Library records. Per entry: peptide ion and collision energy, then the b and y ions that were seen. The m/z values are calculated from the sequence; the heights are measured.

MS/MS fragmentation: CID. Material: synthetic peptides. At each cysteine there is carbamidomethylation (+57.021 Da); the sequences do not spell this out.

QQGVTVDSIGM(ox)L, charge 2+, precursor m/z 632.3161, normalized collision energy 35
{257.1244, 2%} b2
{279.1373, 14%} y2
{314.1459, 1%} b3
{336.1588, 36%} y3
{413.2143, 18%} b4
{449.2428, 14%} y4
{514.2620, 17%} b5
{536.2748, 24%} y5
{613.3304, 100%} b6
{651.3018, 57%} y6
{728.3574, 21%} b7
{750.3702, 21%} y7
{815.3893, 12%} b8
{851.4179, 26%} y8
{928.4734, 67%} b9
{985.4949, 31%} b10
{1007.5078, 2%} y10
{1132.5303, 20%} b11
{1135.5664, 9%} y11

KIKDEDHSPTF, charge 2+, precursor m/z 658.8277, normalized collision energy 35
{242.1863, 7%} b2
{267.1339, 11%} y2
{352.1559, 1%} y6^2+
{364.1867, 65%} y3
{365.1925, 14%} b6^2+
{370.2813, 9%} b3
{451.2187, 27%} y4
{474.1907, 1%} y8^2+
{477.2380, 6%} b8^2+
{485.3082, 15%} b4
{525.7643, 18%} b9^2+
{538.2382, 13%} y9^2+
{576.2882, 57%} b10^2+
{588.2776, 48%} y5
{594.7802, 34%} y10^2+
{614.3508, 17%} b5
{703.3046, 11%} y6
{729.3777, 70%} b6
{832.3472, 19%} y7
{866.4366, 40%} b7
{947.3741, 20%} y8
{953.4687, 100%} b8
{1050.5215, 1%} b9
{1075.4691, 21%} y9
{1151.5691, 1%} b10
{1188.5531, 9%} y10

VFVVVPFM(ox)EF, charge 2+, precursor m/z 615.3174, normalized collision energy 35
{247.1441, 3%} b2
{295.1288, 5%} y2
{346.2125, 6%} b3
{442.1642, 4%} y3
{445.2809, 24%} b4
{544.3494, 84%} b5
{641.4021, 3%} b6
{686.2854, 100%} y5
{785.3538, 11%} y6
{788.4705, 4%} b7
{884.4222, 2%} y7
{935.5059, 7%} b8
{983.4907, 1%} y8
{1064.5485, 19%} b9
{1130.5591, 1%} y9

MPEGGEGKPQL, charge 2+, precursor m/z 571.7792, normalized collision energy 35
{229.1005, 2%} b2
{260.1605, 1%} y2
{336.1898, 1%} y6^2+
{357.2133, 13%} y3
{358.1431, 12%} b3
{364.7005, 1%} y7^2+
{393.2112, 1%} y8^2+
{415.1646, 2%} b4
{442.2025, 3%} b9^2+
{457.7325, 1%} y9^2+
{472.1860, 2%} b5
{485.3082, 2%} y4
{506.2318, 100%} b10^2+
{506.2589, 100%} y10^2+
{542.3297, 15%} y5
{601.2286, 7%} b6
{658.2501, 1%} b7
{671.3723, 3%} y6
{728.3937, 7%} y7
{785.4152, 25%} y8
{786.3451, 25%} b8
{883.3978, 1%} b9
{914.4578, 14%} y9
{1011.4564, 9%} b10
{1011.5106, 9%} y10

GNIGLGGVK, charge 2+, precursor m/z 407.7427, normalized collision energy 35
{147.1128, 9%} y1
{172.0717, 25%} b2
{237.1577, 1%} y5^2+
{246.1812, 2%} y2
{285.1557, 32%} b3
{303.2027, 3%} y3
{322.2105, 9%} y7^2+
{342.1772, 6%} b4
{360.2242, 33%} y4
{379.2320, 4%} y8^2+
{455.2613, 10%} b5
{473.3082, 13%} y5
{512.2827, 2%} b6
{530.3297, 100%} y6
{569.3042, 1%} b7
{643.4138, 30%} y7
{668.3726, 5%} b8

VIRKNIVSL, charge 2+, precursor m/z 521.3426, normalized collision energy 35
{213.1598, 7%} b2
{219.1339, 25%} y2
{249.1815, 1%} b4^2+
{306.2030, 2%} b5^2+
{318.2024, 4%} y3
{337.2158, 1%} y6^2+
{362.7451, 12%} b6^2+
{369.2609, 7%} b3
{412.2793, 100%} b7^2+
{415.2664, 3%} y7^2+
{431.2864, 2%} y4
{455.7953, 56%} b8^2+
{471.8084, 5%} y8^2+
{497.3558, 10%} b4
{545.3293, 1%} y5
{611.3987, 28%} b5
{673.4243, 4%} y6
{724.4828, 31%} b6
{823.5512, 49%} b7
{829.5254, 7%} y7
{910.5833, 4%} b8

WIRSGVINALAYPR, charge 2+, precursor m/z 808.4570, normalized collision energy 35
{272.1717, 18%} y2
{300.1707, 3%} b2
{435.2350, 8%} y3
{456.2718, 17%} b3
{459.2638, 2%} y8^2+
{463.7640, 4%} b8^2+
{499.2825, 7%} b9^2+
{506.2722, 12%} y4
{537.3087, 6%} y10^2+
{543.3038, 7%} b4
{555.8246, 6%} b10^2+
{591.3431, 4%} b11^2+
{600.3253, 3%} b5
{619.3562, 15%} y5
{658.8753, 23%} y12^2+
{672.8748, 5%} b12^2+
{690.3933, 13%} y6
{699.3937, 10%} b6
{715.4174, 12%} y13^2+
{721.4012, 3%} b13^2+
{804.4363, 2%} y7
{812.4777, 3%} b7
{917.5203, 38%} y8
{926.5207, 9%} b8
{997.5578, 17%} b9
{1016.5887, 10%} y9
{1073.6102, 34%} y10
{1110.6418, 19%} b10
{1160.6422, 100%} y11
{1181.6790, 42%} b11
{1316.7433, 22%} y12
{1344.7423, 46%} b12
{1441.7950, 9%} b13

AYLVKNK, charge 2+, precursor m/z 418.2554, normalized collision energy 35
{147.1128, 20%} y1
{235.1077, 56%} b2
{261.1557, 21%} y2
{288.1812, 9%} b5^2+
{301.2052, 21%} y5^2+
{345.2027, 12%} b6^2+
{348.1918, 32%} b3
{382.7369, 43%} y6^2+
{389.2507, 59%} y3
{447.2602, 12%} b4
{488.3191, 61%} y4
{575.3552, 15%} b5
{601.4032, 100%} y5
{689.3981, 19%} b6
{764.4665, 3%} y6